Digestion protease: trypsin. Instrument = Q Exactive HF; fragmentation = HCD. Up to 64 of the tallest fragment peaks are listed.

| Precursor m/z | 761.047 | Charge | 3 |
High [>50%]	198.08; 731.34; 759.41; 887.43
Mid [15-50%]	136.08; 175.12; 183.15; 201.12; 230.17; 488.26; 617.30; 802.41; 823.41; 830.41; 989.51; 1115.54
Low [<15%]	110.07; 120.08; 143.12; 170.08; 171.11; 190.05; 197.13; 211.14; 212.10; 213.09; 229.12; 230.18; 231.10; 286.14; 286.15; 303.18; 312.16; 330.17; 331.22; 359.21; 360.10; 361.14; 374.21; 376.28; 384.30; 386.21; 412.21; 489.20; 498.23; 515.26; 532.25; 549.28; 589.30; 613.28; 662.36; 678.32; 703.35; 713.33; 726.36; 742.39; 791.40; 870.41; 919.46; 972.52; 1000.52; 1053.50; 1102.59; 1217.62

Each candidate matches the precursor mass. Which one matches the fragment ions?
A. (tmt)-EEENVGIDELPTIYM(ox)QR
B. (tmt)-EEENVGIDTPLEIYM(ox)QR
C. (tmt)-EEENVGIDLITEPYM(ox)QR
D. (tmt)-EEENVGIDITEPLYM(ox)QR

D - (tmt)-EEENVGIDITEPLYM(ox)QR. Match counts for b and y ions: 12 for A, 12 for B, 13 for C and 15 for D.

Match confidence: almost certain
Explained peaks: imm. Y = 136.08, int(GI-CO) = 143.12, int(GI) = 171.11, y1+ = 175.12, int(PL-CO) = 183.15, int(ID-CO) = 201.12, int(PL) = 211.14, int(TE-H2O) = 213.09, int(ID) = 229.12, whole tag = 230.17, int(TE) = 231.10, int(GID) = 286.14, y2-NH3+ = 286.15, y2+ = 303.18, int(DIT-H2O) = 312.16, int(DIT) = 330.17, a1+ = 331.22, b1+ = 359.21, int(PLY) = 374.21, y3-CH4SO+ = 386.21, y6++ = 412.21, b2+ = 488.26, y4-CH4SO+ = 549.28, a3+ = 589.30, y4+ = 613.28, b3+ = 617.30, y5-CH4SO+ = 662.36, a4+ = 703.35, b4-H2O+ = 713.33, y5+ = 726.36, b4+ = 731.34, y6-CH4SO+ = 759.41, a5+ = 802.41, y6+ = 823.41, b5+ = 830.41, b6-NH3+ = 870.41, b6+ = 887.43, a7+ = 972.52, y8-CH4SO+ = 989.51, b7+ = 1000.52, y8+ = 1053.50, y9-CH4SO+ = 1102.59, b8+ = 1115.54, y10-CH4SO+ = 1217.62